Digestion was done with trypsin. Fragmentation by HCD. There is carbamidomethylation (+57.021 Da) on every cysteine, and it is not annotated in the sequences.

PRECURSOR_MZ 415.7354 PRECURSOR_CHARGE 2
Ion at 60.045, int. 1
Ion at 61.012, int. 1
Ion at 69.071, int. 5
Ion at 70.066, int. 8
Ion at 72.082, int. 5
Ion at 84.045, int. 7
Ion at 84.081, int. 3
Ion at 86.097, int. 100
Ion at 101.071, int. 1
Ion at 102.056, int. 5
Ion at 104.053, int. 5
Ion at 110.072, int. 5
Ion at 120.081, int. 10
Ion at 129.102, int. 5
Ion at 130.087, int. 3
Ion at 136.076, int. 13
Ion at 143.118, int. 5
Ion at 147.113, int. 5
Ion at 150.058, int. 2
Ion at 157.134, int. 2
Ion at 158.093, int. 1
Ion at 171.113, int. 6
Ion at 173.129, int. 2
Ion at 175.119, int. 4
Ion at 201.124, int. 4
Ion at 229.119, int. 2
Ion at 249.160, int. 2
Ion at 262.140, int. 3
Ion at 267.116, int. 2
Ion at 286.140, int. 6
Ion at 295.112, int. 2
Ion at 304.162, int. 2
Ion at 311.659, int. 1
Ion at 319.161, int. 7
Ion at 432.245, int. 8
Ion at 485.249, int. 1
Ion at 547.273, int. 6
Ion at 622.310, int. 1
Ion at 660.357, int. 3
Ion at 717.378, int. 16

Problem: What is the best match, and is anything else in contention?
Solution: IGIDLGDK
Probability correct: 99%

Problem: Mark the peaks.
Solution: 86.097 (immonium L/I); 717.378 (y7); 432.245 (y4); 319.161 (y3); 171.113 (b2); 286.140 (internal GID); 547.273 (y5); 147.113 (y1); 129.102 (y1-H2O); 143.118 (a2); 201.124 (internal ID-CO); 84.081 (immonium K-NH3); 660.357 (y6); 130.087 (y1-NH3); 262.140 (y2); 229.119 (internal ID)

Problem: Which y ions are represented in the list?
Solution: y1, y2, y3, y4, y5, y6 and y7.